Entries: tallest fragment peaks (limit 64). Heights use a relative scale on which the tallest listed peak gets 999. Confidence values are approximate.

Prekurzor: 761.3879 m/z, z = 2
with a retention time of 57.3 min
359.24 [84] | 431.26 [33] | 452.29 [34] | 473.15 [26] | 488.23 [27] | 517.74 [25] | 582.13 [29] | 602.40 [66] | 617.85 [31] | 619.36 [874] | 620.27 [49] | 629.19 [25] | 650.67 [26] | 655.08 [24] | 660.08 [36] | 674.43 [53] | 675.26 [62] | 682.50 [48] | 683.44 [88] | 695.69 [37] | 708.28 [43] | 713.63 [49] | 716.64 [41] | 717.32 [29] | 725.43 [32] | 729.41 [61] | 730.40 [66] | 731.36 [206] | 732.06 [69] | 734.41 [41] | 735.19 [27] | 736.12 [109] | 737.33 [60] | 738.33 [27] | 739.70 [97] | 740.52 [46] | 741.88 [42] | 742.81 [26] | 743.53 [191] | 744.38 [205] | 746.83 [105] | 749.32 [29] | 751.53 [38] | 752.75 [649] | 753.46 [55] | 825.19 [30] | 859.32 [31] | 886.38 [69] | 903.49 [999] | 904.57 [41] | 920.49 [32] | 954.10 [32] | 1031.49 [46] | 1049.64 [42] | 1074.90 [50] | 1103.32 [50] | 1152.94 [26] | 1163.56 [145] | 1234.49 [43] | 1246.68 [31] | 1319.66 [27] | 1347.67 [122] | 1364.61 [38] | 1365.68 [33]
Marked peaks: 359.24 = y_3+, 488.23 = y_4+, 602.40 = b_3+, 619.36 = y_5+, 620.27 = y_5+ isotope, 717.32 = y_6-NH3+, 734.41 = y_6+, 752.75 = prec-H2O++, 886.38 = b_5-NH3+, 903.49 = b_5+, 904.57 = b_5+ isotope, 920.49 = y_7+, 1031.49 = y_8-H2O+, 1049.64 = y_8+, 1163.56 = b_7+, 1319.66 = a_9+, 1347.67 = b_9+
Possible sequences: {"[TMT6plex]-SREWDMEALR": "99%"}
Chemical formula: C62[13C]4H105N18[15N]O20S
Theoretical neutral mass: 1520.7609 Da
Explained intensity: 57%
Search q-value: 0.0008
Protein's organism: Homo sapiens
Measured neutral mass: 1520.761 Da

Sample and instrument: Sampled organism(s): Homo sapiens. Digestion: trypsin. How were the spectra acquired? On Orbitrap Fusion Lumos, using CID. Expect fragment mass errors of up to 0.5 m/z.